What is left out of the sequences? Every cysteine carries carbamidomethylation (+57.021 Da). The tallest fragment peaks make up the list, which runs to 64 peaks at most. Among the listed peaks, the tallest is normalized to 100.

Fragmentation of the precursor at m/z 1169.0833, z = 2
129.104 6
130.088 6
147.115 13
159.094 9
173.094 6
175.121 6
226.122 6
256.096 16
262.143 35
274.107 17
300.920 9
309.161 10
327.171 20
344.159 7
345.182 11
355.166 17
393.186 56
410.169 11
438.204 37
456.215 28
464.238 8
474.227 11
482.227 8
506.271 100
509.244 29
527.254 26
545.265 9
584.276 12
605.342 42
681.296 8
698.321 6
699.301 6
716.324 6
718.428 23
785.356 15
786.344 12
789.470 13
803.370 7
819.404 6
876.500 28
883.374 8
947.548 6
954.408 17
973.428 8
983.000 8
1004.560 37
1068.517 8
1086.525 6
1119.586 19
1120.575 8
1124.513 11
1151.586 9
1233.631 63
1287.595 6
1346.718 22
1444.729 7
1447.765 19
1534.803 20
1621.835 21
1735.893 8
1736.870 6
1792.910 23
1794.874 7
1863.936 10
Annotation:
m/z 147.115: y1 +K
m/z 262.143: y2 +D
m/z 393.186: y3 +M
m/z 506.271: y4 +L
m/z 605.342: y5 +V
m/z 718.428: y6 +L
m/z 789.470: y7 +A
m/z 876.500: y8 +S
m/z 1004.560: y10 +GA
m/z 1119.586: y11 +D
m/z 1233.631: y12 +N
m/z 1346.718: y13 +I
m/z 1447.765: y14 +T
m/z 1534.803: y15 +S
m/z 1621.835: y16 +S
m/z 1735.893: y17 +N
m/z 1792.910: y18 +G
m/z 1863.936: y19 +A
m/z 983.000: y20 2+ +T
m/z 274.107: b3 +EGS
m/z 474.227: b5 +VT
m/z 545.265: b6 +A
m/z 716.324: b8 +GN
m/z 803.370: b9 +S
m/z 129.104: y1-H2O
m/z 130.088: y1-NH3
m/z 256.096: b3-H2O
m/z 355.166: b4-H2O
m/z 456.215: b5-H2O
m/z 527.254: b6-H2O
m/z 584.276: b7-H2O
m/z 698.321: b8-H2O
m/z 699.301: b8-NH3
m/z 785.356: b9-H2O
m/z 786.344: b9-NH3
m/z 973.428: b11-H2O
m/z 1086.525: b12-H2O
m/z 173.094: int(TA)
m/z 344.159: int(TAGN)
m/z 345.182: int(GSVT)
Matches:
#1 EGSVTAGNSSTINDGASALVLMDK - 99%
Elemental formula: C95H161N27O39S | Calculated mass: 2336.1166 Da | Mass error: +15.2 ppm | Share of listed intensity explained: 76% | Bonds covered: 20 of 23 | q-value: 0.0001 | From protein: acetyl-CoA C-acetyltransferase (mevB, A0A1D2KQ86) | Position in protein: 234-257 | Organism: Brochothrix thermosphacta | Order not shown by the fragments: E1-S3, G15-A16

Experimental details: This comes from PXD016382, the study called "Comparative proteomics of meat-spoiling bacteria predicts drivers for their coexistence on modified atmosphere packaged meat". Recorded for this sample: material: bacterial cells; medium: meat simulation medium; time: exponential growth phase. Enzyme used for proteolysis: trypsin. Instrument and fragmentation method: Q Exactive HF-X, HCD.